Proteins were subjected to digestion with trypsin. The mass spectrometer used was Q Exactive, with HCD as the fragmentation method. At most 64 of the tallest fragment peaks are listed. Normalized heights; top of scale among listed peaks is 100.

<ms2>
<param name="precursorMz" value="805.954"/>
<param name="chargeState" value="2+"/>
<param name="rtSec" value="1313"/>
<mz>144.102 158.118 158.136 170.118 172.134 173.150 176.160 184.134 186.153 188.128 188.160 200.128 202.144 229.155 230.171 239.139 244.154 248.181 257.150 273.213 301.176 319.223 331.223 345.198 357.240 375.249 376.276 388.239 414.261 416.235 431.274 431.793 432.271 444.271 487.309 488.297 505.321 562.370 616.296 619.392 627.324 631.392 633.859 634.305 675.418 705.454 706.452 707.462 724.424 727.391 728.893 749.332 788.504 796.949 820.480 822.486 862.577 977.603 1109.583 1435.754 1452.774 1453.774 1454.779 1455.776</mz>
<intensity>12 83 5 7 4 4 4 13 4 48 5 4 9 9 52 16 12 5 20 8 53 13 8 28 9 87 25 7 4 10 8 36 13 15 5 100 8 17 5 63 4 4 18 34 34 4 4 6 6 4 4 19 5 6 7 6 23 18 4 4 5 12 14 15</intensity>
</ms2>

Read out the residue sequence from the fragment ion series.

The 2+ precursor ion, m/z 805.954, has neutral mass 1609.893 Da.

y fragments, read from the C-terminus, starting with one water and one proton (19.018):
y1 376.276: +357.258 = K(+229.16)
y2 505.321: +129.045 = E
y3 862.577: +357.256 = K(+229.16)
y4 977.603: +115.026 = D
Last y ion to MH+: 633.30 = a gap, left open

b ladder as read from the N-terminus, with a proton (1.007) as the base:
b1 345.198: +344.191 = D with the terminal +229.16
b2 416.235: +71.037 = A
b ion 634.305: +218.070 = possibly A + M(+15.99), or M + S
b ion 749.332: +115.027 = D
MH+ less water exceeds the last b ion by 843.56, corresponding to a gap, left open

What the steps support is (+229.16)-DA<218.070>DK(+229.16)EK(+229.16); they leave the rest open.

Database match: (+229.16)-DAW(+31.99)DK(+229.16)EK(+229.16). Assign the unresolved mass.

218.070 = W(+31.99) (calculated 218.069)
Total: 1609.892 Da calculated, 1609.893 Da from the precursor.

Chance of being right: 90%
Annotated peaks: {"376.28": "y1", "505.32": "y2", "862.58": "y3", "977.60": "y4", "633.86": "y6++", "345.20": "b1", "416.24": "b2", "634.31": "b3", "749.33": "b4", "487.31": "y2-H2O", "488.30": "y2-NH3", "616.30": "b3-H2O", "388.24": "a2", "796.95": "precursor-H2O++", "230.17": "tag ion"}